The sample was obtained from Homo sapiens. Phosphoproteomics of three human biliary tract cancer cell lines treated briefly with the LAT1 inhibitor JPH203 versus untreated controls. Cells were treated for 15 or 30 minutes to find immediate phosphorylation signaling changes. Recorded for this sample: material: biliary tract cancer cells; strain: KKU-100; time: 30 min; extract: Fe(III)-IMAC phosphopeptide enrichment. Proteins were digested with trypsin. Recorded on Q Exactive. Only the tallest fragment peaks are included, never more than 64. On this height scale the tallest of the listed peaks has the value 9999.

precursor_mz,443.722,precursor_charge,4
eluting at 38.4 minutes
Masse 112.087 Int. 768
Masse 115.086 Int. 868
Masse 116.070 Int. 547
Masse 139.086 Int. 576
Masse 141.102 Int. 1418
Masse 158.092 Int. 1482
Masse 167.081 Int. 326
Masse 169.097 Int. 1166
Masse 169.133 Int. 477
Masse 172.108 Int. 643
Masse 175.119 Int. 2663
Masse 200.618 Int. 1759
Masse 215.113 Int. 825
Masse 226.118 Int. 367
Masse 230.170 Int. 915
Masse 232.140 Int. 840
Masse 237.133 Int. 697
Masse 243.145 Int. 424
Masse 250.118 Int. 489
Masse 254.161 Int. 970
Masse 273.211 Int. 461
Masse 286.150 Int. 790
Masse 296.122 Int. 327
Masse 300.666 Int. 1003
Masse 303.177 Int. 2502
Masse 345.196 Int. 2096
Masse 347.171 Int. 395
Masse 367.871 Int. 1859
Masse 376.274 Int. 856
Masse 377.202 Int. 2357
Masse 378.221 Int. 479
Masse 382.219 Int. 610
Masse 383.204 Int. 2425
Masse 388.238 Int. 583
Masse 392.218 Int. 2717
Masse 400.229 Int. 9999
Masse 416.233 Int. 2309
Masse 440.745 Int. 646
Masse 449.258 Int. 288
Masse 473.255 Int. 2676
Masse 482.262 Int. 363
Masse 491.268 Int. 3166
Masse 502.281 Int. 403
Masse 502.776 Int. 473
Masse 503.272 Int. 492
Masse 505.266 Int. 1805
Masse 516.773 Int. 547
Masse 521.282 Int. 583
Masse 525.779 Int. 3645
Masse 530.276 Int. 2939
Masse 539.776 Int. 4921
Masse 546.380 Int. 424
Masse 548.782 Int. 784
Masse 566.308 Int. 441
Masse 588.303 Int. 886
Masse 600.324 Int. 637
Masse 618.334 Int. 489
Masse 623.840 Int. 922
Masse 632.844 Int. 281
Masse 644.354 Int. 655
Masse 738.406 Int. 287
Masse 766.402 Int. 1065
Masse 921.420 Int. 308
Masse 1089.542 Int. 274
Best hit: [TMT6plex]-DAGGPRPES[Phospho]PVPAGR
Posterior probability: 99%
PTMs: a TMT 6/10/11-plex tag on the N-terminus and phosphorylation on S9 | Elemental formula: C69[13C]4H120N22[15N]O26P | Intensity explained: 65% | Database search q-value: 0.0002 | Precursor neutral mass: 1770.859 Da | Residues whose order the peaks leave open: P5-R6, S9-V11
Fragment annotation:
Masse 112.087 Int. 768 imm R-NH3
Masse 115.086 Int. 868 unknown
Masse 116.070 Int. 547 unknown
Masse 139.086 Int. 576 unknown
Masse 141.102 Int. 1418 PA-CO internal
Masse 158.092 Int. 1482 y1-NH3+
Masse 167.081 Int. 326 unknown
Masse 169.097 Int. 1166 PA internal
Masse 169.133 Int. 477 unknown
Masse 172.108 Int. 643 unknown
Masse 175.119 Int. 2663 y1+
Masse 200.618 Int. 1759 y4++
Masse 215.113 Int. 825 y2-NH3+
Masse 226.118 Int. 367 PAG internal
Masse 230.170 Int. 915 intact tag
Masse 232.140 Int. 840 y2+
Masse 237.133 Int. 697 unknown
Masse 243.145 Int. 424 unknown
Masse 250.118 Int. 489 unknown
Masse 254.161 Int. 970 PR internal
Masse 273.211 Int. 461 unknown
Masse 286.150 Int. 790 y3-NH3+
Masse 296.122 Int. 327 unknown
Masse 300.666 Int. 1003 unknown
Masse 303.177 Int. 2502 y3+
Masse 345.196 Int. 2096 b1+
Masse 347.171 Int. 395 unknown
Masse 367.871 Int. 1859 unknown
Masse 376.274 Int. 856 unknown
Masse 377.202 Int. 2357 unknown
Masse 378.221 Int. 479 unknown
Masse 382.219 Int. 610 y4-H2O+
Masse 383.204 Int. 2425 y4-NH3+
Masse 388.238 Int. 583 a2+
Masse 392.218 Int. 2717 b6++
Masse 400.229 Int. 9999 y4+
Masse 416.233 Int. 2309 b2+
Masse 440.745 Int. 646 b7++
Masse 449.258 Int. 288 unknown
Masse 473.255 Int. 2676 b3+
Masse 482.262 Int. 363 unknown
Masse 491.268 Int. 3166 unknown
Masse 502.281 Int. 403 a4+
Masse 502.776 Int. 473 unknown
Masse 503.272 Int. 492 unknown
Masse 505.266 Int. 1805 b8++
Masse 516.773 Int. 547 unknown
Masse 521.282 Int. 583 unknown
Masse 525.779 Int. 3645 unknown
Masse 530.276 Int. 2939 b4+
Masse 539.776 Int. 4921 b9-H3PO4++
Masse 546.380 Int. 424 unknown
Masse 548.782 Int. 784 unknown
Masse 566.308 Int. 441 unknown
Masse 588.303 Int. 886 b10-H3PO4++
Masse 600.324 Int. 637 unknown
Masse 618.334 Int. 489 unknown
Masse 623.840 Int. 922 unknown
Masse 632.844 Int. 281 unknown
Masse 644.354 Int. 655 unknown
Masse 738.406 Int. 287 unknown
Masse 766.402 Int. 1065 b6-NH3+
Masse 921.420 Int. 308 unknown
Masse 1089.542 Int. 274 unknown